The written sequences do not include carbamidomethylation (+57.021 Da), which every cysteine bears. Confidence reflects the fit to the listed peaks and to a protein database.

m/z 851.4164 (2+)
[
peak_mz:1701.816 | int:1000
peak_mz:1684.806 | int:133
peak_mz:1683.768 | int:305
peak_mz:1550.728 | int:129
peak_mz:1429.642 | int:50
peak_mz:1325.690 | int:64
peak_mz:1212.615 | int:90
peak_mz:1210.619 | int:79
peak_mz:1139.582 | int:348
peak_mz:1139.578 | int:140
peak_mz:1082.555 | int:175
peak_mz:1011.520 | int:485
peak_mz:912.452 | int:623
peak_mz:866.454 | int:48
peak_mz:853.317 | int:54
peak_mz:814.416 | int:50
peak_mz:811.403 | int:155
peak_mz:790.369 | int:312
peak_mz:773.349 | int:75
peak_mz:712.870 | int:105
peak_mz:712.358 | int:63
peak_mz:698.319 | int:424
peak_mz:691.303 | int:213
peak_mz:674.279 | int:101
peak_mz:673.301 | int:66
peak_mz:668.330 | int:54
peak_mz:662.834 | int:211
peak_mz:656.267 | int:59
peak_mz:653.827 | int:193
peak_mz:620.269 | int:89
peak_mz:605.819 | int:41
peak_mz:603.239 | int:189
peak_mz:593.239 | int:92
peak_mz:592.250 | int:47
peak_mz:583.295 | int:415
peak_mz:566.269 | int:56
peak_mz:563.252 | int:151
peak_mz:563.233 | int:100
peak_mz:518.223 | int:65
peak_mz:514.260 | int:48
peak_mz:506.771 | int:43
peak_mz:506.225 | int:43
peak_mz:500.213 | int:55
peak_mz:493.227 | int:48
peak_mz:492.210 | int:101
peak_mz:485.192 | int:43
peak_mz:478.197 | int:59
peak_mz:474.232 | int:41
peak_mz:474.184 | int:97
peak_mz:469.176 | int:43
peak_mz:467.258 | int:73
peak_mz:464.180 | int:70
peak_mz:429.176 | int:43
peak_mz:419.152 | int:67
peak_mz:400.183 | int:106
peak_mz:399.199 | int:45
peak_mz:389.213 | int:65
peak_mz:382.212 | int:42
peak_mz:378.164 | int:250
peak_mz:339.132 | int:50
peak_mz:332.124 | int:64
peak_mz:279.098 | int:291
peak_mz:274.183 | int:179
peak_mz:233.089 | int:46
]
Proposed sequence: YDVNAGAVTIDGHDVR
Certainty: 99%
PTMs: none | Theoretical neutral mass: 1700.8118 Da | Mass error: +3.8 ppm | Intensity explained: 69% | Taxon: Caulobacter vibrioides | Measured neutral mass: 1700.818 Da | Residues whose order the peaks leave open: Y1-D2, G12-H13, V15-R16
Fragment assignments:
[
peak_mz:1701.816 | int:1000 | ann:precursor
peak_mz:1684.806 | int:133 | ann:?
peak_mz:1683.768 | int:305 | ann:?
peak_mz:1550.728 | int:129 | ann:?
peak_mz:1429.642 | int:50 | ann:?
peak_mz:1325.690 | int:64 | ann:?
peak_mz:1212.615 | int:90 | ann:?
peak_mz:1210.619 | int:79 | ann:y_12
peak_mz:1139.582 | int:348 | ann:?
peak_mz:1139.578 | int:140 | ann:y_11
peak_mz:1082.555 | int:175 | ann:y_10
peak_mz:1011.520 | int:485 | ann:y_9
peak_mz:912.452 | int:623 | ann:y_8
peak_mz:866.454 | int:48 | ann:?
peak_mz:853.317 | int:54 | ann:?
peak_mz:814.416 | int:50 | ann:?
peak_mz:811.403 | int:155 | ann:y_7
peak_mz:790.369 | int:312 | ann:b_8
peak_mz:773.349 | int:75 | ann:b_8-NH3
peak_mz:712.870 | int:105 | ann:?
peak_mz:712.358 | int:63 | ann:y_14²⁺
peak_mz:698.319 | int:424 | ann:y_6
peak_mz:691.303 | int:213 | ann:b_7
peak_mz:674.279 | int:101 | ann:b_7-NH3
peak_mz:673.301 | int:66 | ann:b_7-H2O
peak_mz:668.330 | int:54 | ann:?
peak_mz:662.834 | int:211 | ann:y_13²⁺
peak_mz:656.267 | int:59 | ann:?
peak_mz:653.827 | int:193 | ann:y_13-H2O²⁺
peak_mz:620.269 | int:89 | ann:b_6
peak_mz:605.819 | int:41 | ann:y_12²⁺
peak_mz:603.239 | int:189 | ann:b_6-NH3
peak_mz:593.239 | int:92 | ann:?
peak_mz:592.250 | int:47 | ann:?
peak_mz:583.295 | int:415 | ann:y_5
peak_mz:566.269 | int:56 | ann:y_5-NH3
peak_mz:563.252 | int:151 | ann:b_5
peak_mz:563.233 | int:100 | ann:?
peak_mz:518.223 | int:65 | ann:?
peak_mz:514.260 | int:48 | ann:?
peak_mz:506.771 | int:43 | ann:?
peak_mz:506.225 | int:43 | ann:?
peak_mz:500.213 | int:55 | ann:?
peak_mz:493.227 | int:48 | ann:?
peak_mz:492.210 | int:101 | ann:b_4
peak_mz:485.192 | int:43 | ann:?
peak_mz:478.197 | int:59 | ann:?
peak_mz:474.232 | int:41 | ann:?
peak_mz:474.184 | int:97 | ann:?
peak_mz:469.176 | int:43 | ann:?
peak_mz:467.258 | int:73 | ann:?
peak_mz:464.180 | int:70 | ann:?
peak_mz:429.176 | int:43 | ann:?
peak_mz:419.152 | int:67 | ann:?
peak_mz:400.183 | int:106 | ann:internal-DVNA
peak_mz:399.199 | int:45 | ann:?
peak_mz:389.213 | int:65 | ann:y_3
peak_mz:382.212 | int:42 | ann:?
peak_mz:378.164 | int:250 | ann:b_3
peak_mz:339.132 | int:50 | ann:?
peak_mz:332.124 | int:64 | ann:?
peak_mz:279.098 | int:291 | ann:b_2
peak_mz:274.183 | int:179 | ann:y_2
peak_mz:233.089 | int:46 | ann:?
]

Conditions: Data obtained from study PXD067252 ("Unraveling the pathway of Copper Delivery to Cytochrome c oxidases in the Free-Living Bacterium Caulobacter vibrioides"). Organism of origin: Caulobacter vibrioides NA1000. Sample conditions: strain: NA1000; material: whole cells. The digest was prepared with trypsin. Which instrument? timsTOF Pro.